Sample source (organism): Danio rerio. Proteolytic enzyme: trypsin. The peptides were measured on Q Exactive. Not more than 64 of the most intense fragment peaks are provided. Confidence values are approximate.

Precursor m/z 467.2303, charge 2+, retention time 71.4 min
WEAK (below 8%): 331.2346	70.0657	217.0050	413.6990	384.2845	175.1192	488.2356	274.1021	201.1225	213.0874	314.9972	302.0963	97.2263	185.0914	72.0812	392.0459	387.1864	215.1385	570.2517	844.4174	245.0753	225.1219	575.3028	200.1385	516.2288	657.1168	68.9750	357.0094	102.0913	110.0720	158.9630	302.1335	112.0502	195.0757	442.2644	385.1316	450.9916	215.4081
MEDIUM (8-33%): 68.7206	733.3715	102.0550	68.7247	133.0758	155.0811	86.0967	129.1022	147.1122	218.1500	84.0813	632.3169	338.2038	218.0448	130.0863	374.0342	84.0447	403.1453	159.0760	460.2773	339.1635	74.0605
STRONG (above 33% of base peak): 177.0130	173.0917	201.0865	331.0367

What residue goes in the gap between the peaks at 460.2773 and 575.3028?
Spacing 115.0255 -> aspartate (D), residue mass 115.0269.

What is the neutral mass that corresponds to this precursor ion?
932.446 Da, the result of (m/z minus 1.00728) times 2.

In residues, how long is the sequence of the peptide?
Residues: 9.

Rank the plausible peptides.
AETGDELAK
Estimated confidence: near certain

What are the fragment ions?
147.1122: y1 +K | 218.1500: y2 +A | 331.2346: y3 +L | 460.2773: y4 +E | 575.3028: y5 +D | 632.3169: y6 +G | 733.3715: y7 +T | 201.0865: b2 +AE | 302.1335: b3 +T | 129.1022: y1-H2O | 130.0863: y1-NH3 | 200.1385: y2-H2O | 201.1225: y2-NH3 | 442.2644: y4-H2O | 173.0917: a2 | 274.1021: internal-TGD | 302.0963: internal-GDE | 403.1453: internal-ETGD | 74.0605: imm. T | 84.0447: imm. E-H2O | 84.0813: imm. K-NH3 | 86.0967: imm. L/I | 102.0550: imm. E

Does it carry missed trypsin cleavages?
Zero missed sites.

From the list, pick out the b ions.
b2 and b3.